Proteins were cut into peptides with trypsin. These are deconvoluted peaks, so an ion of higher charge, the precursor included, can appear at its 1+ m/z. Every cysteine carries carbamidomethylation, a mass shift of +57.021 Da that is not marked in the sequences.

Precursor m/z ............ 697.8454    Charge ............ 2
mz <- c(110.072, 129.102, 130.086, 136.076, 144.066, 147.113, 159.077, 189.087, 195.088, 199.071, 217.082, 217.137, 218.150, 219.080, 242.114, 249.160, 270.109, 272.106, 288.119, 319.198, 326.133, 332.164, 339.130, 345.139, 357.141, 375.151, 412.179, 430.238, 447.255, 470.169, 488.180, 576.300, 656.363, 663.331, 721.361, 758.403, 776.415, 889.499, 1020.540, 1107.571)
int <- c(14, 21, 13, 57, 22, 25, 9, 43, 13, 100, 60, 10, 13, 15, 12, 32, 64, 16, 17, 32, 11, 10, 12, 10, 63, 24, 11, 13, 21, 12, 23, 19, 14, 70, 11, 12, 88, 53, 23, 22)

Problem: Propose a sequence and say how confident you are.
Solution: DTASMILSEQTAK - 99%

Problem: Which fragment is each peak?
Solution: 129.102: y1-H2O | 130.086: y1-NH3 | 147.113: y1 | 159.077: int. AS | 189.087: a2 | 199.071: b2-H2O | 217.082: b2 | 218.150: y2 | 219.080: int. SM | 270.109: b3-H2O | 288.119: b3 | 319.198: y3 | 332.164: int. SMI | 345.139: int. SEQ | 357.141: b4-H2O | 375.151: b4 | 447.255: y4 | 488.180: b5-H2O | 576.300: y5 | 663.331: y6 | 758.403: y7-H2O | 776.415: y7 | 889.499: y8 | 1020.540: y9 | 1107.571: y10

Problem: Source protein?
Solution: Replication factor C subunit 3 (LOC118276101, A0A2H1VET7, Spodoptera frugiperda), residues 257 to 269.